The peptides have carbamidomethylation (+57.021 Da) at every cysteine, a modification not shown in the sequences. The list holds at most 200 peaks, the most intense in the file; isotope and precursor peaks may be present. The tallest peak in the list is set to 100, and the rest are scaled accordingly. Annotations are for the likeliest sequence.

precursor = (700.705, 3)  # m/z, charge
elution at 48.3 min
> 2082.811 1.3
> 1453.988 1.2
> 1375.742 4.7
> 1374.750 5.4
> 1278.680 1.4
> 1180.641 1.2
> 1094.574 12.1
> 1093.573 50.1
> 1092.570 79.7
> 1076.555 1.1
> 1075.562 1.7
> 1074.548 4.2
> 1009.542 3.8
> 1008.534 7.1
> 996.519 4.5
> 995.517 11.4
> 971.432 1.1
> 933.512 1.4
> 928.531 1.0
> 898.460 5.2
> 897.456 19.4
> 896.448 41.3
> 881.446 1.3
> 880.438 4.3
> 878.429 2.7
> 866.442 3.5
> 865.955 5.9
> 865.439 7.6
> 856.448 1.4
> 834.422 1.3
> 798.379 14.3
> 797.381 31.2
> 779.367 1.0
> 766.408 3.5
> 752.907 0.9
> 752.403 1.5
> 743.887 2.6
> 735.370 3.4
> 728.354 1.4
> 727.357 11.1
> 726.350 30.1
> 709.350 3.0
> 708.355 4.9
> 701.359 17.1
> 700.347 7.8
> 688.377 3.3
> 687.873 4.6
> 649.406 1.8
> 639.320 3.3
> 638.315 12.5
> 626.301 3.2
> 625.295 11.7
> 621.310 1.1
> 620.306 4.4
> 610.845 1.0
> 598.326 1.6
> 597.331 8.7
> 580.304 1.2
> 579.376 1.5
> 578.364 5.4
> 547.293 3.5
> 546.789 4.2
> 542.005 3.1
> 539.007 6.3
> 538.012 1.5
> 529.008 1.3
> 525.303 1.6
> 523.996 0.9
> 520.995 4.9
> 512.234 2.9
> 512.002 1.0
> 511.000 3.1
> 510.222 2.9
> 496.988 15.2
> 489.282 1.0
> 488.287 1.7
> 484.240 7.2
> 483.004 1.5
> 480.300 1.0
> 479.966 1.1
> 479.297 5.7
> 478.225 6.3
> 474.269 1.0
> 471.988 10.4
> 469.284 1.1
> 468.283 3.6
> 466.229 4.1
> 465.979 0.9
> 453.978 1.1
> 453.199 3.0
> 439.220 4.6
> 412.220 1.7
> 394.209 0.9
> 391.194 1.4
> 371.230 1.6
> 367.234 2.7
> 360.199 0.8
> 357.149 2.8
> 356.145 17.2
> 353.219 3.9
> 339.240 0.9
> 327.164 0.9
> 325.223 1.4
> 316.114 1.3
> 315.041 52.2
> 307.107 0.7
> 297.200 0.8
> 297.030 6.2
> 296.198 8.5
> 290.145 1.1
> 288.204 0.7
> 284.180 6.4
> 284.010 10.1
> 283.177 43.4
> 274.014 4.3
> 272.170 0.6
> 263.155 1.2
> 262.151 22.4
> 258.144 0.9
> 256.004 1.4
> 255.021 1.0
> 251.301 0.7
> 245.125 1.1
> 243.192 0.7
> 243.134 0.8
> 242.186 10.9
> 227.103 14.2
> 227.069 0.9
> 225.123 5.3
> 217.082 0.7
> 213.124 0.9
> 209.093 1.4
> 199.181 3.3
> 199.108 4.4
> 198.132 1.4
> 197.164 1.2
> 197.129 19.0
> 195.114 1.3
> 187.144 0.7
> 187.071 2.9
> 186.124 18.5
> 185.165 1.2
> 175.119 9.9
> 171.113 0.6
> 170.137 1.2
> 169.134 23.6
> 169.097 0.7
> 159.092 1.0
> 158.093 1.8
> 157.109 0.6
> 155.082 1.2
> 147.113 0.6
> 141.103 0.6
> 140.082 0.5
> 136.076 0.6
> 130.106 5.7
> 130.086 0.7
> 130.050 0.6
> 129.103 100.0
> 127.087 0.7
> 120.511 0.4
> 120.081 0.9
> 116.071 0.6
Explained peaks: 120.081: Imm-F; 127.087: internal PG-CO; 130.050: b1; 155.082: internal PG; 157.109: y1-H2O; 158.093: y1-NH3; 169.134: internal PV-CO; 170.137: internal PV-CO 13C; 171.113: internal VA; 175.119: y1; 186.124: internal GK; 197.129: internal PV; 198.132: internal PV 13C; 199.108: internal PE-CO; 209.093: internal PE-H2O; 217.082: internal SE; 225.123: b2-H2O; 227.103: internal PE; 242.186: internal LK; 243.134: b2; 243.192: internal LK 13C; 245.125: y2-NH3; 262.151: y2; 263.155: y2 13C; 283.177: internal PGK; 284.180: internal PGK 13C; 296.198: internal PVV; 297.200: internal PVV 13C; 325.223: internal KPV; 339.240: internal LKP; 353.219: b3-H2O; 356.145: internal PEE; 357.149: internal PEE 13C; 367.234: internal PVVA; 371.230: b3; 391.194: y3; 412.220: b7 2+; 453.199: internal PEEP; 468.283: b4; 469.284: b4 13C; 478.225: y4; 479.297: internal PGKPV; 480.300: internal PGKPV 13C; 484.240: internal KPEE; 510.222: internal PEEPG; 546.789: y10 2+; 547.293: y10 2+ 13C; 578.364: internal PGKPVV; 580.304: b5-NH3; 597.331: b5; 610.845: y11 2+; 625.295: y5; 626.301: y5 13C; 638.315: internal PEEPGK; 639.320: internal PEEPGK 13C; 708.355: b6-H2O; 726.350: y6; 727.357: y6 13C; 728.354: y6 13C2; 743.887: y14-NH3 2+; 752.403: y14 2+; 752.907: y14 2+ 13C; 779.367: y7-H2O; 797.381: y7; 798.379: y7 13C; 856.448: y16-H2O 2+; 865.439: y16 2+; 878.429: y8-H2O; 880.438: b8; 881.446: b8 13C; 896.448: y8; 897.456: y8 13C; 898.460: y8 13C2; 995.517: y9; 996.519: y9 13C; 1008.534: b9; 1009.542: b9 13C; 1074.548: y10-H2O; 1092.570: y10; 1093.573: y10 13C; 1094.574: y10 13C2; 1374.750: b13; 1375.742: b13 13C
Proposed sequence: (+42.01)-SLKPEEPGKPVVATFSESR
Confidence: almost certain
Modifications: acetylation on the N-terminus
Formula: C93H150N24O31
Monoisotopic mass: 2099.0899 Da
Share of listed intensity explained: 66%
Bonds covered: 17 of 18
Source protein: SIGLEC family-like protein 1 (SIGLECL1, Q8N7X8)
Order not fixed by the main ion series: E6-P7

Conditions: The sample analysed here came from Homo sapiens. For these spectra the fragmentation method was HCD.